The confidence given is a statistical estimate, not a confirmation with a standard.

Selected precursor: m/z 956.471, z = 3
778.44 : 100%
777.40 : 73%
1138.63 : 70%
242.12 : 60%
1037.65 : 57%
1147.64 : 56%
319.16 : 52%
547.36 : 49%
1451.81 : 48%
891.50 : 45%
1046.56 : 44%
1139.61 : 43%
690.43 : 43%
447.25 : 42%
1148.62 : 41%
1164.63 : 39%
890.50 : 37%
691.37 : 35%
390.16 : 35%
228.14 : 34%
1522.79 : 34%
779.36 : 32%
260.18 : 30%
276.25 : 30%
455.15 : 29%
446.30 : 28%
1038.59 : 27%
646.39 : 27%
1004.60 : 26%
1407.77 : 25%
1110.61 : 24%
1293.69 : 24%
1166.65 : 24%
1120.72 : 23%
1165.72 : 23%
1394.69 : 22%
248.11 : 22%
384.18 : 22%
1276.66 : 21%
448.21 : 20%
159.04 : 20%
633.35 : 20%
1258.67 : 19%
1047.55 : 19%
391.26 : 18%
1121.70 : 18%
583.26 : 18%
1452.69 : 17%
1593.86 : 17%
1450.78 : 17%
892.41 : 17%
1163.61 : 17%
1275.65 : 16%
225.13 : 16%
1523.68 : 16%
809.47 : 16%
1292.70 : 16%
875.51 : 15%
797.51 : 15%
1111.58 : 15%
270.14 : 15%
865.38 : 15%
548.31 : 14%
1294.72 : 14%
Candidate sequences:
1. IQYFTRVETPGDNAQTGNNDVTWLK (0.99)
Formula: C126H191N35O42
Calculated mass: 2866.3886 Da
Cleavages seen: 14 of 24
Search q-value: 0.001
Protein: Uncharacterized protein (CHLRE_09g404900v5, A0A2K3DCK1)
Position in protein: 410-434
Residues whose order the peaks leave open: I1-Q2, Y3-R6, V7-E8, P10-G11, N13-A14, G17-N18, N19-D20, L24-K25
Peak identities: 1138.63 -> b9, 242.12 -> b2, 1037.65 -> b8, 1147.64 -> y10, 547.36 -> y4, 891.50 -> b7-NH3, 1046.56 -> y9, 1139.61 -> b9 isotope, 1148.62 -> y10 isotope, 890.50 -> b7-H2O, 260.18 -> y2, 446.30 -> y3, 1038.59 -> b8 isotope, 646.39 -> y5, 1407.77 -> b12, 1110.61 -> a9, 159.04 -> W immonium, 1258.67 -> y11-NH3, 1047.55 -> y9 isotope, 892.41 -> b7-NH3 isotope, 1275.65 -> y11, 225.13 -> b2-NH3, 809.47 -> b6, 1292.70 -> b11, 875.51 -> y7, 865.38 -> y16++, 548.31 -> y4 isotope

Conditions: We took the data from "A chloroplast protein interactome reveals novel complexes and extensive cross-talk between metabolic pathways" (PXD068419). Species: Chlamydomonas reinhardtii. Conditions of this sample: material: cells; genotype: expressing Venus-3xFLAG-tagged chloroplast protein; treatment: anti-FLAG affinity purification; medium: TP medium, air bubbling, 150 umol photons m-2 s-1 light; extract: FLAG pull-down eluate, in-gel tryptic digest. Cleaved with trypsin. Note that the instrument was Orbitrap Fusion Lumos. MS2 resolution: low (0.5 m/z tolerance).